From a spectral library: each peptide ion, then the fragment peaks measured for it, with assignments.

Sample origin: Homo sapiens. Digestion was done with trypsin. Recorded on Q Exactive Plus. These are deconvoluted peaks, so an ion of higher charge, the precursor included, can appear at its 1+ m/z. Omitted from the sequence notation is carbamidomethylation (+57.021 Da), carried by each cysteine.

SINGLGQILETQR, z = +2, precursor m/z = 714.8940
- (101.071, 0.03) <imm Q>
- (110.071, 0.05)
- (120.081, 0.12)
- (129.102, 0.08)
- (136.076, 0.04)
- (172.071, 0.08) <int NG>
- (173.128, 0.38) <a(2)>
- (175.119, 0.07) <y(1)>
- (201.123, 0.15) <b(2)>
- (233.165, 0.03)
- (257.160, 0.02)
- (269.185, 0.03)
- (285.155, 0.12) <int ING>
- (303.177, 0.04) <y(2)>
- (313.152, 0.04)
- (315.166, 0.05) <b(3)>
- (354.177, 0.11) <b(4)-H2O>
- (372.187, 0.15) <b(4)>
- (404.224, 0.12) <y(3)>
- (440.249, 0.05)
- (457.276, 0.09)
- (467.261, 0.05) <b(5)-H2O>
- (468.244, 0.03) <b(5)-NH3>
- (524.282, 0.03) <b(6)-H2O>
- (533.266, 0.19) <y(4)>
- (603.246, 0.03)
- (646.351, 0.33) <y(5)>
- (658.339, 0.03)
- (732.290, 0.03)
- (759.433, 0.26) <y(6)>
- (887.491, 0.16) <y(7)>
- (927.487, 0.08) <y(8)-NH3>
- (944.514, 1.00) <y(8)>
- (1008.465, 0.03)
- (1057.600, 0.12) <y(9)>
- (1114.622, 0.23) <y(10)>
- (1210.649, 0.04) <y(11)-H2O>
- (1228.665, 0.28) <y(11)>
- (1410.760, 0.08)
- (1649.872, 0.03)
Confidence: confident, 99%

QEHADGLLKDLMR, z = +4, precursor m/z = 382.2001
- (110.072, 0.12) <imm H>
- (120.081, 0.08)
- (129.102, 0.91)
- (156.039, 0.05)
- (158.577, 0.14)
- (158.589, 0.09)
- (175.120, 0.09) <y(1)>
- (187.698, 0.06)
- (256.602, 0.06)
- (290.166, 0.16)
- (306.159, 0.11) <y(2)>
- (310.176, 0.06)
- (344.655, 0.12)
- (353.665, 0.06)
- (373.620, 0.06)
- (378.141, 0.15) <b(3)-NH3>
- (388.228, 0.29) <y(6)++>
- (409.379, 0.11)
- (419.244, 0.10) <y(3)>
- (419.502, 0.06)
- (440.443, 0.06)
- (503.589, 0.23)
- (526.002, 0.05)
- (530.795, 0.07) <y(9)++>
- (534.270, 1.00) <y(4)>
- (534.340, 0.07)
- (534.711, 0.09)
- (536.269, 0.09)
- (545.758, 0.06) <b(10)-NH3++>
- (564.208, 0.09) <b(5)-NH3>
- (603.220, 0.06)
- (621.230, 0.61) <b(6)-NH3>
- (634.335, 0.24)
- (650.362, 0.11)
- (662.363, 0.53) <y(5)>
- (734.313, 0.13) <b(7)-NH3>
Confidence: confident, 99%

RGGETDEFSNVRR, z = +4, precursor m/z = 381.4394
- (102.055, 0.15) <imm E>
- (120.081, 0.19) <imm F>
- (136.076, 0.06)
- (167.081, 0.04)
- (175.119, 0.14) <y(1)>
- (217.082, 0.08) <int TD>
- (219.116, 0.05)
- (228.122, 0.06)
- (229.100, 0.06)
- (242.119, 0.04) <b(5)-H2O++>
- (243.156, 0.07) <a(3)>
- (245.076, 0.05) <int DE>
- (271.151, 0.29) <b(3)>
- (300.179, 0.06)
- (349.190, 0.05)
- (372.199, 0.21) <a(4)>
- (400.194, 0.50) <b(4)>
- (417.247, 0.04)
- (473.249, 0.04) <a(5)>
- (483.231, 0.17) <b(5)-H2O>
- (488.283, 0.07)
- (501.242, 0.09) <b(5)>
- (598.255, 0.08) <b(6)-H2O>
- (614.336, 0.10) <y(5)-NH3>
- (616.268, 0.16) <b(6)>
- (631.363, 0.54) <y(5)>
- (761.401, 0.34) <y(6)-NH3>
- (778.431, 1.00) <y(6)>
- (889.464, 0.42) <y(7)-H2O>
- (907.474, 0.96) <y(7)>
- (980.528, 0.04)
- (986.481, 0.06)
- (1004.488, 0.17) <y(8)-H2O>
- (1022.502, 0.67) <y(8)>
- (1087.531, 0.04)
- (1105.536, 0.05) <y(9)-H2O>
- (1123.551, 0.10) <y(9)>
- (1292.687, 0.08)
- (1468.703, 0.04)
- (1486.715, 0.10)
Confidence: confident, 99%

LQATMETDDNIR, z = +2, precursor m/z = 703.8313
- (129.102, 0.06)
- (131.118, 0.26)
- (133.043, 0.05)
- (158.695, 0.03)
- (173.092, 0.03) <int AT>
- (175.118, 0.07) <y(1)>
- (225.123, 0.14) <b(2)-NH3>
- (242.150, 0.61) <b(2)>
- (262.086, 0.05)
- (290.080, 0.09)
- (313.187, 0.20) <b(3)>
- (359.102, 0.05)
- (377.111, 0.08)
- (402.244, 0.07) <y(3)>
- (414.236, 0.03) <b(4)>
- (430.140, 0.07)
- (480.227, 0.06)
- (517.272, 0.08) <y(4)>
- (632.303, 0.08) <y(5)>
- (634.807, 0.03)
- (686.315, 0.03)
- (694.823, 0.08) <prec-H2O++>
- (695.310, 0.06)
- (733.346, 0.28) <y(6)>
- (858.411, 0.04)
- (862.391, 0.32) <y(7)>
- (959.448, 0.41)
- (961.441, 0.04)
- (993.428, 0.36) <y(8)>
- (1094.475, 0.53) <y(9)>
- (1117.522, 0.07)
- (1147.489, 0.04)
- (1165.515, 1.00) <y(10)>
- (1167.510, 0.13)
- (1275.568, 0.21) <y(11)-H2O>
- (1276.530, 0.04)
- (1345.657, 0.04)
- (1353.612, 0.03)
- (1658.785, 0.17)
- (1788.829, 0.04)
Confidence: confident, 99%